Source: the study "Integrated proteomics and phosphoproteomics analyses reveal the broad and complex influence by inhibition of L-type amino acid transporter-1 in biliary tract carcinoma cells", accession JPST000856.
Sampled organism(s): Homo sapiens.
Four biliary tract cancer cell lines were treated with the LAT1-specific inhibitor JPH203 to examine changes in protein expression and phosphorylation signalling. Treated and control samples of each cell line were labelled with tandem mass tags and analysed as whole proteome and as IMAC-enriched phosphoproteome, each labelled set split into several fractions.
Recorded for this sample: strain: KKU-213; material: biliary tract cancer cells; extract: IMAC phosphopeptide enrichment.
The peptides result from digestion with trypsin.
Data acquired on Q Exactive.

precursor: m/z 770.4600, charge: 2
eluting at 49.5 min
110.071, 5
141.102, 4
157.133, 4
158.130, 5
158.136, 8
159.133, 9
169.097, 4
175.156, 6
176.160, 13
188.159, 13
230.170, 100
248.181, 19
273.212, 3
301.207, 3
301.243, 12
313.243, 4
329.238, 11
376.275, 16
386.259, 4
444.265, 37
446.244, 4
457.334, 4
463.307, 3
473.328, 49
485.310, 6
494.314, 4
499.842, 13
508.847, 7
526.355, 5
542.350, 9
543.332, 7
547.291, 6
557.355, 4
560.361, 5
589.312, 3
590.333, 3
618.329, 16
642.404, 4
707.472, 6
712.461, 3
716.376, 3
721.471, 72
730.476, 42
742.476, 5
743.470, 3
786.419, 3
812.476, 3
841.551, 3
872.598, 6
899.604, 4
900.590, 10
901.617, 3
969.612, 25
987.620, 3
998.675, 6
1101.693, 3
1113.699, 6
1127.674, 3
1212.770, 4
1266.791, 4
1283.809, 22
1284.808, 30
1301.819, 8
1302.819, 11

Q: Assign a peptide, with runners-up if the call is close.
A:
- [+229.1629]-VDVK[+229.1629]S[+79.9663]PK[+229.1629] | 0.99

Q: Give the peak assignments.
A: 230.170 -> intact tag, 721.471 -> precursor-H3PO4++, 473.328 -> y2, 444.265 -> b2, 969.612 -> b5-H3PO4, 376.275 -> y1, 499.842 -> y5-H3PO4++, 301.243 -> a1, 329.238 -> b1, 900.590 -> b4, 542.350 -> y3-H3PO4, 543.332 -> b3, 485.310 -> b5-H3PO4++, 1113.699 -> y6-H3PO4, 872.598 -> a4, 998.675 -> y5-H3PO4, 899.604 -> y4-H3PO4, 557.355 -> y6-H3PO4++

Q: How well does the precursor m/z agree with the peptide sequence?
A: Expected m/z 770.4594; deviation +0.8 ppm.

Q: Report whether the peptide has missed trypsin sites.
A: 1 missed: after K4.